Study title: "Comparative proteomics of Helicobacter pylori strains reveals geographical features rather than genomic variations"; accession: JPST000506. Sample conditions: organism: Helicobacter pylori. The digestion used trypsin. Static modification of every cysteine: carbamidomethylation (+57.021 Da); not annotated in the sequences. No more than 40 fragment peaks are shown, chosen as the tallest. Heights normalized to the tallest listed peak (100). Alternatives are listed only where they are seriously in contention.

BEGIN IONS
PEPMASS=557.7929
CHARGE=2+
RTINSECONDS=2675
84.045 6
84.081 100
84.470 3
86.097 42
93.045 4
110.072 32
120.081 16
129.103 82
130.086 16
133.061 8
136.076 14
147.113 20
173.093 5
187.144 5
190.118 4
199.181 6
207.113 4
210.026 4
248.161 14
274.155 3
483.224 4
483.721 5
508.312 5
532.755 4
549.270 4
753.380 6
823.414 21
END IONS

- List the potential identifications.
  KYAEDFITK (prob. 99%)

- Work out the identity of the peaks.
  84.05 -> imm E-H2O; 84.08 -> imm K-NH3; 86.10 -> imm L/I; 120.08 -> imm F; 129.10 -> y1-H2O; 130.09 -> y1-NH3; 136.08 -> imm Y; 147.11 -> y1; 248.16 -> y2; 274.16 -> b2-H2O; 508.31 -> y4; 549.27 -> prec-NH3++; 823.41 -> y7